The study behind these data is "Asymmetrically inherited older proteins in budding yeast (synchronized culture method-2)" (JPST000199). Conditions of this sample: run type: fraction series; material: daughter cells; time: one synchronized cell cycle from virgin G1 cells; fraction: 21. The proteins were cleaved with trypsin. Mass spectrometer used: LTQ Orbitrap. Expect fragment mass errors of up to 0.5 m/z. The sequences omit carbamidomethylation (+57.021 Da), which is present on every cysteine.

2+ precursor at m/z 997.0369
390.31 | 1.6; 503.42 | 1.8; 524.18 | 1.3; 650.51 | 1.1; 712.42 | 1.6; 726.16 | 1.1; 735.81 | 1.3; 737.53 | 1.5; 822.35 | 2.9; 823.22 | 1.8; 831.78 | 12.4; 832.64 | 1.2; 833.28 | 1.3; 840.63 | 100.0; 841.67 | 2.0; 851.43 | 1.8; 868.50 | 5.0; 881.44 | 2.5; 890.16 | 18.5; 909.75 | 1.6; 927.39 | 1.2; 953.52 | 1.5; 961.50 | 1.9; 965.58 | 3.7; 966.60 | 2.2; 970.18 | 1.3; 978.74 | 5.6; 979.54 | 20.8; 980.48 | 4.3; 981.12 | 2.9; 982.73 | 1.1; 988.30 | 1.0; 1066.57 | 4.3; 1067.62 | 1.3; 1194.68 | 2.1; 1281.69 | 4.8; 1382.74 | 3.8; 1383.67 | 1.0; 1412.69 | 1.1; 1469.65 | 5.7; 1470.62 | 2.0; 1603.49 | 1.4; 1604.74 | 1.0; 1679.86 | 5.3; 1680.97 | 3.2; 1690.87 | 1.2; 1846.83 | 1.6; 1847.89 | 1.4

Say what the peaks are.
y16++ 840.63, y17++ 890.16, y16-H2O++ 831.78, y14+ 1469.65, y16+ 1679.86, y12+ 1281.69, y10+ 1066.57, y13+ 1382.74, y9+ 965.58, y16+ isotope 1680.97, y9+ isotope 966.60, y11+ 1194.68, y14+ isotope 1470.62, y4+ 390.31, b7+ 712.42, y10+ isotope 1067.62, b16+ 1690.87, y13+ isotope 1383.67

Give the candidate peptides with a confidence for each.
TIVPISTSQTNNSFLSGVK
Certainty: confident, 99%

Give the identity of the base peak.
The peak at m/z 840.63 belongs to y16++, i.e. the last 16 residues (PISTSQTNNSFLSGVK), charge 2+.

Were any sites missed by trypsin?
No site was missed.

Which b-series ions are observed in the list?
b7 and b16.

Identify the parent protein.
Regulatory protein SIR4 (SIR4, P11978), residues 159 to 177.